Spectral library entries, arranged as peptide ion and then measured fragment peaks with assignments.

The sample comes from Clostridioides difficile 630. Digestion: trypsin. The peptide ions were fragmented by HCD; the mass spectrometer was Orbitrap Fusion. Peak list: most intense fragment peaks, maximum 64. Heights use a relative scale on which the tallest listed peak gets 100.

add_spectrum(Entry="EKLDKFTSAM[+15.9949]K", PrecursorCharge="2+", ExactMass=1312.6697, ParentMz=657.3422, mz_values=[147.112,173.430,173.449,175.611,212.141,222.126,230.148,240.134,294.148,353.218,371.230,468.245,553.266,561.823,593.326,616.332,617.345,625.340,636.327,648.337,679.745,700.337,764.432,822.764,828.434,879.463,888.414,943.461,992.535,1056.542,1319.001], intensity_values=[24,100,81,9,11,13,14,89,18,17,33,28,24,14,15,49,15,28,24,30,12,16,17,13,21,31,13,16,43,23,14], assignment=["y1","","","","","","a2","b2-H2O","y2","b3-H2O","b3","b4-H2O","y5","","","","","precursor-CH4SO++","","precursor-H2O++","","y6","y7-CH4SO","","y7","y8-CH4SO","","y8","","y9",""])
Posterior probability: 99%

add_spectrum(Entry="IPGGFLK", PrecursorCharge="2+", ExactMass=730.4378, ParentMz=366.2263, mz_values=[147.113,155.082,173.431,177.103,183.149,184.108,205.097,211.144,212.103,217.097,233.165,234.124,242.187,260.197,261.160,262.119,309.684,318.181,325.187,330.182,331.177,347.208,359.172,375.203,407.266,427.234,444.261,454.245,464.287,472.256,490.267,503.297,521.309,531.293,600.352,618.362], intensity_values=[29,13,1,3,4,1,4,2,49,4,4,2,5,26,2,39,27,2,2,1,100,9,71,6,7,1,31,1,12,12,5,1,66,1,2,30], assignment=["y1","","","","a2","","","b2","int PGG","","","","y2-H2O","y2","y5++","int GGF","y6++","int GFL","b4","","","","int PGGF","int GGFL","y3","","a5","b5-H2O","y4","b5","","","y5","","","y6"])
Posterior probability: 99%

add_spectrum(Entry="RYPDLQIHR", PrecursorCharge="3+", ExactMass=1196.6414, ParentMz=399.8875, mz_values=[155.093,156.077,156.593,157.108,158.092,166.061,173.438,175.119,175.137,197.129,213.086,213.135,219.161,223.155,225.122,233.130,234.126,251.150,252.146,261.125,268.160,268.652,275.150,277.141,278.125,292.176,294.168,295.150,303.146,312.177,320.172,334.186,361.198,362.180,376.151,379.208,381.166,408.236,417.226,425.262,434.249,435.247,443.242,460.267,488.261,515.225,518.286,519.276,532.252,535.309,536.294,553.320,555.310,572.313,617.341,631.367,645.336,649.358,662.366,666.403,685.398,745.399,773.387,858.460], intensity_values=[2,2,4,7,4,3,9,38,2,3,5,1,1,2,1,3,2,4,5,2,1,5,11,3,3,9,3,9,5,22,34,1,1,4,1,2,3,3,2,26,2,3,2,16,2,9,2,3,100,2,20,15,1,2,3,1,8,1,4,2,2,4,5,2], assignment=["","","y2++","y1-H2O","y1-NH3","","","y1","","","int PD","y3++","","int IH-CO","","int YP-CO","","int IH","","int YP","","y4-NH3++","","","","a2","y2-H2O","y2-NH3","b2-NH3","y2","b2","","","","int YPD","int QIH","","y3-NH3","b3","y3","","","","","","b4-NH3","","","b4","y4-H2O","y4-NH3","y4","","","a5","","b5","","","y5","","a6","b6",""])
Posterior probability: 99%

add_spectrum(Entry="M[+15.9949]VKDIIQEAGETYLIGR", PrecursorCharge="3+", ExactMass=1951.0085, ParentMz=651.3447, mz_values=[173.441,175.119,187.072,199.180,213.085,215.113,219.116,230.114,232.141,237.123,240.098,241.081,242.149,247.111,258.109,265.119,270.108,277.155,288.120,288.164,312.119,328.199,329.145,344.708,345.225,358.703,375.206,378.203,390.734,400.222,422.734,445.741,458.309,470.297,472.220,487.255,490.232,522.777,539.320,575.323,598.358,601.273,603.317,609.808,621.372,688.410,704.413,714.360,715.354,716.402,722.420,731.374,833.455,844.458,851.463,890.475,908.484,961.514,973.498,979.521,1090.551,1108.563,1219.604,1236.629], intensity_values=[17,12,8,5,6,5,16,5,28,8,5,9,5,9,20,5,4,4,6,5,5,5,4,11,27,4,5,5,4,4,15,3,33,11,4,11,16,3,6,12,4,4,57,7,47,6,3,7,3,43,60,5,5,16,20,12,100,6,6,46,9,30,4,6], assignment=["","y1","int GE","","","y2-NH3","a2","int QE-CO","y2","int TY-CO","int QE-H2O","","int IQ","b2","int QE","int TY","int GET-H2O","int YL","int GET","","","y3-NH3","int QEA","","y3","b6++","b3","int TYL","","","b7++","y8-H2O++","y4","int KDII","b4-H2O","b8++","b4","b9++","b5-CH4SO","a5","","","b5","y11-H2O++","y5","a6","y6-H2O","","","b6","y6","","y7-H2O","b7","y7","y8-H2O","y8","y9-H2O","b8","y9","y10-H2O","y10","y11-NH3","y11"])
Posterior probability: 99%

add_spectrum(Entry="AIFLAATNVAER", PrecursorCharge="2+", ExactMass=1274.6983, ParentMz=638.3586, mz_values=[147.112,155.118,157.134,173.434,173.452,175.119,183.149,185.128,197.128,211.144,214.118,216.098,226.117,233.165,244.166,253.191,256.165,259.182,261.160,269.124,287.136,287.175,304.162,315.166,327.204,332.197,332.242,340.161,358.170,358.213,361.185,375.198,375.243,386.204,400.262,402.238,403.233,407.216,417.287,429.248,445.282,457.241,471.296,474.269,488.325,511.252,571.285,588.312,630.354,645.325,689.358,742.387,760.395,813.420,815.408,831.433,839.421,926.506,927.486,944.516,1009.532,1073.575,1091.584,1122.615], intensity_values=[1,2,36,11,2,15,1,36,1,2,2,2,1,24,1,1,5,1,19,1,2,11,4,2,2,41,1,2,3,4,1,8,2,3,2,1,8,2,3,2,5,3,2,6,2,1,2,11,2,1,28,4,59,6,1,100,2,2,2,33,4,2,29,2], assignment=["","","a2","","","y1","","b2","","","int NV","int TN","","int IF-CO","","","int LAA","","int IF","","y2-NH3","","y2","int TNV","","b3","","","y3-NH3","","","y3","","int ATNV","","","int FLAA","y8-H2O++","a4","","b4","y4-NH3","","y4","","","y5-NH3","y5","","","y6","y7-H2O","y7","y8-H2O","","y8","","y9-H2O","y9-NH3","y9","","y10-H2O","y10",""])
Posterior probability: 99%